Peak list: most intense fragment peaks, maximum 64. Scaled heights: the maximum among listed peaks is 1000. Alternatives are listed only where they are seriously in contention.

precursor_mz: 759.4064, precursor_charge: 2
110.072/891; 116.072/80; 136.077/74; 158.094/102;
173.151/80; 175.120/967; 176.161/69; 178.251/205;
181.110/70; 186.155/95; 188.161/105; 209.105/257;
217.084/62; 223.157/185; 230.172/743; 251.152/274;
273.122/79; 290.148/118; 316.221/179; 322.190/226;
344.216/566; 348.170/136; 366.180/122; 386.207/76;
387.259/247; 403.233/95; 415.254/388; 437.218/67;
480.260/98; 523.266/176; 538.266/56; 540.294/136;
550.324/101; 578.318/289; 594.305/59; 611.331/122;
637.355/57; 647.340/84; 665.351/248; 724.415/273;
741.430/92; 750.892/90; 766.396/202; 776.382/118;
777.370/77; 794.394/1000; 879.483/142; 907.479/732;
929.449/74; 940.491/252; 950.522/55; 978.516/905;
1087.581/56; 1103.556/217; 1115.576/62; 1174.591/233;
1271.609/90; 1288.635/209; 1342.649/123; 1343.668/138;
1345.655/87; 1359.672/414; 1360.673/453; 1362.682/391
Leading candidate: [TMT6plex]-NAYSELAHLDR - 0.99
Elemental formula: C63[13C]4H105N18[15N]O21; Monoisotopic mass: 1516.7837 Da; Share of listed intensity explained: 79%; Taxon: Desulfitobacterium hafniense; Termini: one end was not made by the enzyme; Order taken from the database: none
Assigned peaks: 175.120 -> y1+ | 290.148 -> y2+ | 403.233 -> y3+ | 540.294 -> y4+ | 611.331 -> y5+ | 724.415 -> y6+ | 940.491 -> y8+ | 1103.556 -> y9+ | 1174.591 -> y10+ | 344.216 -> b1+ | 415.254 -> b2+ | 578.318 -> b3+ | 665.351 -> b4+ | 794.394 -> b5+ | 907.479 -> b6+ | 978.516 -> b7+ | 1115.576 -> b8+ | 158.094 -> y1-NH3+ | 273.122 -> y2-NH3+ | 386.207 -> y3-NH3+ | 523.266 -> y4-NH3+ | 594.305 -> y5-NH3+ | 647.340 -> b4-H2O+ | 776.382 -> b5-H2O+ | 777.370 -> b5-NH3+ | 316.221 -> a1+ | 387.259 -> a2+ | 550.324 -> a3+ | 637.355 -> a4+ | 766.396 -> a5+ | 879.483 -> a6+ | 950.522 -> a7+ | 1087.581 -> a8+ | 750.892 -> precursor-NH3++ | 181.110 -> AH-CO internal | 209.105 -> AH internal | 217.084 -> SE internal | 223.157 -> HL-CO internal | 251.152 -> HL internal | 322.190 -> LAH internal | 366.180 -> HLD internal | 437.218 -> AHLD internal | 110.072 -> imm H | 136.077 -> imm Y | 230.172 -> cleaved tag

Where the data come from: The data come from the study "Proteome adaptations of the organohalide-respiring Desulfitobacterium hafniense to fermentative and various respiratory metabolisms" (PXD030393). The material is from Desulfitobacterium hafniense DCB-2. Experimental condition: strain: DCB-2; material: cells; extract: OFF-Gel peptide fraction; fraction: 05. Protease for the digest: trypsin. Fragmentation was carried out by HCD, with Orbitrap Fusion Lumos as the instrument.